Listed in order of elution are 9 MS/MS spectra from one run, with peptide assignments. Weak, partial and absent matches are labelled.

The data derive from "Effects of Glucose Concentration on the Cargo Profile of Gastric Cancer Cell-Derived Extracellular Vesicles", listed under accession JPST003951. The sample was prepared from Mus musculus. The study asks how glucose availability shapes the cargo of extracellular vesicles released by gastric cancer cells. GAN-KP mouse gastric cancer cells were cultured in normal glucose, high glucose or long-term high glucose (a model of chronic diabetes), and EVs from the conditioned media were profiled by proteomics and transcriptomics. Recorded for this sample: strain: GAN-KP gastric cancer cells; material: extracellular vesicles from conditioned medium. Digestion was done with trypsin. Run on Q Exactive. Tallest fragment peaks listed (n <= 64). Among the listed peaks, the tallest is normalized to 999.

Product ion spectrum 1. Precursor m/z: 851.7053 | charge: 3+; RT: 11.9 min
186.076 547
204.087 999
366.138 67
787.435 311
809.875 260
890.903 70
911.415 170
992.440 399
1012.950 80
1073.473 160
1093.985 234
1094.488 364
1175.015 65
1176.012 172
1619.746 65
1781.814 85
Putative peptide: unknown
Measured neutral mass: 2552.094 Da

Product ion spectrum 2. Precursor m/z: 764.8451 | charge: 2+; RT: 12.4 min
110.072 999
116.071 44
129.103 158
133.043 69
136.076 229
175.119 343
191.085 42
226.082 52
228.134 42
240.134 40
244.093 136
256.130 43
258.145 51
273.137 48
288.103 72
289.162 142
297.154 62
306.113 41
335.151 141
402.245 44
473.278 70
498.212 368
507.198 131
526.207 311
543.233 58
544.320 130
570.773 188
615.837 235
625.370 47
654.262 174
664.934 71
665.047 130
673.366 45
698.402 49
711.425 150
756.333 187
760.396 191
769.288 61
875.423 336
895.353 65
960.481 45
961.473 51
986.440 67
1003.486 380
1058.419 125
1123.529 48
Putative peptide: not identified
Measured neutral mass: 1527.676 Da

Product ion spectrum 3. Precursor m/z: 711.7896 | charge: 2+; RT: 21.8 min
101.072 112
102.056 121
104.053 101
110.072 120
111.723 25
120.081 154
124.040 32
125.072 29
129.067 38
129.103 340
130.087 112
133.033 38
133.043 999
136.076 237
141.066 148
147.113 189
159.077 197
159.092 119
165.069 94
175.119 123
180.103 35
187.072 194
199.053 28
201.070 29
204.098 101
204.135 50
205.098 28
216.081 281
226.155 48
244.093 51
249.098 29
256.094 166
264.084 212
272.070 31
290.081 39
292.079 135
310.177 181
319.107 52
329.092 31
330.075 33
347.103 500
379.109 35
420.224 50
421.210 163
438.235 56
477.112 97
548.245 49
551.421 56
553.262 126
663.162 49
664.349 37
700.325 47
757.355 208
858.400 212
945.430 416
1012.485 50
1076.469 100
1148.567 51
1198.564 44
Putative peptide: GEC[Carbamidomethyl]MSTGFDQYK - high
Modified residues: carbamidomethylation on C3; Theoretical neutral mass: 1421.5592 Da; Error: +3.9 ppm; Protein match: Prostaglandin G/H synthase 2 (Ptgs2, Q05769); Measured neutral mass: 1421.565 Da
Matched peaks: 101.07 immonium Q; 102.06 immonium E; 104.05 immonium M; 120.08 immonium F; 129.10 y1-H2O; 130.09 y1-NH3; 133.04 immonium C(cam); 136.08 immonium Y; 147.11 y1; 159.08 a2; 187.07 b2; 205.10 GF internal; 244.09 DQ internal; 264.08 C[Carbamidomethyl]M-CO internal; 272.07 EC[Carbamidomethyl]-H2O internal; 290.08 EC[Carbamidomethyl] internal; 292.08 C[Carbamidomethyl]M internal; 310.18 y2; 319.11 a3; 329.09 b3-H2O; 347.10 b3; 379.11 C[Carbamidomethyl]MS internal; 420.22 y3-H2O; 421.21 y3-NH3; 438.24 y3; 553.26 y4; 700.33 y5; 757.36 y6; 858.40 y7; 945.43 y8; 1076.47 y9

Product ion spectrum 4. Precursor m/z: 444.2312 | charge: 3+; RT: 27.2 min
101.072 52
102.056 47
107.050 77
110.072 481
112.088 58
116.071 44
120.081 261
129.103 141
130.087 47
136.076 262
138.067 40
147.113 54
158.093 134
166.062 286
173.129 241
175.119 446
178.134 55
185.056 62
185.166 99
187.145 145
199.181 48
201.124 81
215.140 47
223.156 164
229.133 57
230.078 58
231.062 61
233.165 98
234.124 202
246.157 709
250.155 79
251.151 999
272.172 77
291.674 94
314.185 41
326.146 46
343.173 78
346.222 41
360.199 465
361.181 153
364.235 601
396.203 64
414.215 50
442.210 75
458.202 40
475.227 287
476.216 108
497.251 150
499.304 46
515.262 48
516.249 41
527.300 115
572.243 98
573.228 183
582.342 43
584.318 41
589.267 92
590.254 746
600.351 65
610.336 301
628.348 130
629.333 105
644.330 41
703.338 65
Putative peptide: GSKAMDSVSPVPR - very low; KLQEDAERDAR - very low
Measured neutral mass: 1329.672 Da
Matched peaks under the best match: 112.09 immonium R-NH3; 158.09 y1-NH3; 175.12 y1; 272.17 y2; 458.20 b5-NH3; 475.23 b5; 572.24 b6-H2O; 573.23 b6-NH3; 590.25 b6

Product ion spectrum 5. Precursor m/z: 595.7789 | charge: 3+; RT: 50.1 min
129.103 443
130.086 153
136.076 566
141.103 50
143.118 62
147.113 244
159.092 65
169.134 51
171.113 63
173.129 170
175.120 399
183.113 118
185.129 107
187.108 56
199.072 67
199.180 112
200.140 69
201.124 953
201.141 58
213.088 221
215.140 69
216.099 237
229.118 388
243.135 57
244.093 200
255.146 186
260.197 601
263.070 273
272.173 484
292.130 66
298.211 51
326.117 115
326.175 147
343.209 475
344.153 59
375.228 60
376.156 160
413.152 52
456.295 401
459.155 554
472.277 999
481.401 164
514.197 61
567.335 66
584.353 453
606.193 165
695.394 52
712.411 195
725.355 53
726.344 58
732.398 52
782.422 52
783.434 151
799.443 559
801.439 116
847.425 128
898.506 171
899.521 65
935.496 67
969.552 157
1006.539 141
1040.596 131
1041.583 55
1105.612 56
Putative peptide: unknown
Measured neutral mass: 1784.315 Da

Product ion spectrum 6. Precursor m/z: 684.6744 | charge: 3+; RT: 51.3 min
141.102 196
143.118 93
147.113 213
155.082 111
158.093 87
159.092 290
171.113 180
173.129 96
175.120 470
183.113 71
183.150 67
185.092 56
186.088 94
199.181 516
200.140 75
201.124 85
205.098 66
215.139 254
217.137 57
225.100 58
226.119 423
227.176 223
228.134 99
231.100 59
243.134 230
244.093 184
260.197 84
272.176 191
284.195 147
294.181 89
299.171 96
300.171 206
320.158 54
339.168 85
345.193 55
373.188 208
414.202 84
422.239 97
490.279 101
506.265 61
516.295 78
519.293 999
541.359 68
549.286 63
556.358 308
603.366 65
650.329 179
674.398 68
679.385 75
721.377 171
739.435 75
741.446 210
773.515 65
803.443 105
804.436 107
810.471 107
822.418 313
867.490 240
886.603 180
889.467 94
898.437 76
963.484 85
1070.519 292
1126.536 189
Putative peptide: no peptide assigned
Measured neutral mass: 2051.001 Da

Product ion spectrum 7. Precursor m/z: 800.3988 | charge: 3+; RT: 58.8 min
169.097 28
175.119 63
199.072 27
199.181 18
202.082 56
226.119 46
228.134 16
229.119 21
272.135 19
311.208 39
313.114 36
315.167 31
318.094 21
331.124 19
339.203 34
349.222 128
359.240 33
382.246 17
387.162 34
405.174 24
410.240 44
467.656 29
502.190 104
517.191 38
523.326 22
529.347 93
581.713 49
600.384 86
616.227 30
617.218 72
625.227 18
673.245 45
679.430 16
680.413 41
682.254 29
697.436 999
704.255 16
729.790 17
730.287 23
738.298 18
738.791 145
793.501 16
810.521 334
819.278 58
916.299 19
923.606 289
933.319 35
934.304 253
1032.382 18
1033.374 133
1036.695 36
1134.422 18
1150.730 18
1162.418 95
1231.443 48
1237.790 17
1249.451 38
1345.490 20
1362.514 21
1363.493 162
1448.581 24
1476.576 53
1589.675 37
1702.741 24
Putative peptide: not identified
Measured neutral mass: 2398.175 Da

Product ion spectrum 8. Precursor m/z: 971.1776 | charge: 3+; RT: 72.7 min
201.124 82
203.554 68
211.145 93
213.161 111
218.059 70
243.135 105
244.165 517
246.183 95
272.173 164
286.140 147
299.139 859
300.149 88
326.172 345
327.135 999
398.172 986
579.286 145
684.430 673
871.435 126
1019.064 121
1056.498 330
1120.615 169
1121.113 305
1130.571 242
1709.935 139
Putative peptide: unidentified
Measured neutral mass: 2910.511 Da

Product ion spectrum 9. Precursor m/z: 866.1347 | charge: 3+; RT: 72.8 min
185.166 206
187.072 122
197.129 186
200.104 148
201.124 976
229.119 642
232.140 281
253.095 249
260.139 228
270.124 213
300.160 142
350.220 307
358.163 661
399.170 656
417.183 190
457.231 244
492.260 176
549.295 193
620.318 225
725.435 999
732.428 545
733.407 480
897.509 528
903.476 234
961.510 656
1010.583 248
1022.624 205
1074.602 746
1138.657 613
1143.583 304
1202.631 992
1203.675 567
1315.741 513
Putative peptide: unknown
Measured neutral mass: 2595.382 Da